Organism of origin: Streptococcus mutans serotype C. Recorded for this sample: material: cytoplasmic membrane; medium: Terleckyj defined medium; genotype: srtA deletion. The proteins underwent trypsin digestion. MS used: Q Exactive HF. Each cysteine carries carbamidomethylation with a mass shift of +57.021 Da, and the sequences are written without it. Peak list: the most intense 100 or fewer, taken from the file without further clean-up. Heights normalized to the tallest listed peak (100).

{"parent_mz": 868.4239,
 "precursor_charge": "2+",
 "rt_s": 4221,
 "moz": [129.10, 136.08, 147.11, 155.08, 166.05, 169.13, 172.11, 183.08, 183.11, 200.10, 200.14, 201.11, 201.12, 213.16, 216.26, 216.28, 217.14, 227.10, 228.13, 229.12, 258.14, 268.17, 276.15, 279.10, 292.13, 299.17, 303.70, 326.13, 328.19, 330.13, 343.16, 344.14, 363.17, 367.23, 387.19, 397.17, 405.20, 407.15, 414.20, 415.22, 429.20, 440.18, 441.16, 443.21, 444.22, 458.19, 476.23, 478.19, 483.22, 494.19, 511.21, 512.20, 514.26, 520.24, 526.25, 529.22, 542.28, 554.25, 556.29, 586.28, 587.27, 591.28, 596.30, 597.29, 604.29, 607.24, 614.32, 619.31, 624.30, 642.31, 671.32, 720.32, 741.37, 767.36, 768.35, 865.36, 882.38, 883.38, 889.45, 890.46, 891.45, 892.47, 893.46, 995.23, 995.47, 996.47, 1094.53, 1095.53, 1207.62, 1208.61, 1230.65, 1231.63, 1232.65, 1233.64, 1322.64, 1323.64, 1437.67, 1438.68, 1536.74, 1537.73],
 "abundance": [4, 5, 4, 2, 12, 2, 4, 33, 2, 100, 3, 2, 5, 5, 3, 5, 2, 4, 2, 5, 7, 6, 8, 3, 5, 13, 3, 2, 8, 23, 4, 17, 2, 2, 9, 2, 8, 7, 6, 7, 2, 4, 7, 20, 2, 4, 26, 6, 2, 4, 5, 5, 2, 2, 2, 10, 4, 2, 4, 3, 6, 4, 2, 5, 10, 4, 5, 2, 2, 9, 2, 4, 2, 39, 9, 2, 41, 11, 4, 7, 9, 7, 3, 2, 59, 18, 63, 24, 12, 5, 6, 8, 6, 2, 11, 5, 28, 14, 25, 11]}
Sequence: AQVDDIVIDYQAEEK (very high)
Formula: C75H118N18O29
Mass error: +1.2 ppm
Explained intensity: 82%
Order not fixed by the main ion series: A1-Q2
Marked peaks: 147.11 -> y1; 276.15 -> y2; 405.20 -> y3; 476.23 -> y4; 604.29 -> y5; 767.36 -> y6; 882.38 -> y7; 995.47 -> y8; 1094.53 -> y9; 1207.62 -> y10; 1322.64 -> y11; 1437.67 -> y12; 1536.74 -> y13; 200.10 -> b2; 299.17 -> b3; 414.20 -> b4; 529.22 -> b5; 642.31 -> b6; 741.37 -> b7; 129.10 -> y1-H2O; 258.14 -> y2-H2O; 387.19 -> y3-H2O; 586.28 -> y5-H2O; 587.27 -> y5-NH3; 865.36 -> y7-NH3; 183.08 -> b2-NH3; 397.17 -> b4-NH3; 511.21 -> b5-H2O; 512.20 -> b5-NH3; 624.30 -> b6-H2O; 172.11 -> a2; 614.32 -> a6; 200.14 -> int(QV-CO); 201.12 -> int(DI-CO); 213.16 -> int(IV); 228.13 -> int(QV); 229.12 -> int(DI); 279.10 -> int(DY); 292.13 -> int(YQ); 328.19 -> int(DIV); 330.13 -> int(VDD); 343.16 -> int(QVD); 344.14 -> int(DDI); 363.17 -> int(YQA); 407.15 -> int(DYQ); 443.21 -> int(VDDI); 458.19 -> int(QVDD); 478.19 -> int(DYQA); 520.24 -> int(IDYQ); 136.08 -> Imm-Y; 201.11 -> b2 isotope; 444.22 -> int(VDDI) isotope; 768.35 -> y6 isotope; 883.38 -> y7 isotope; 996.47 -> y8 isotope; 1095.53 -> y9 isotope; 1208.61 -> y10 isotope; 1323.64 -> y11 isotope; 1537.73 -> y13 isotope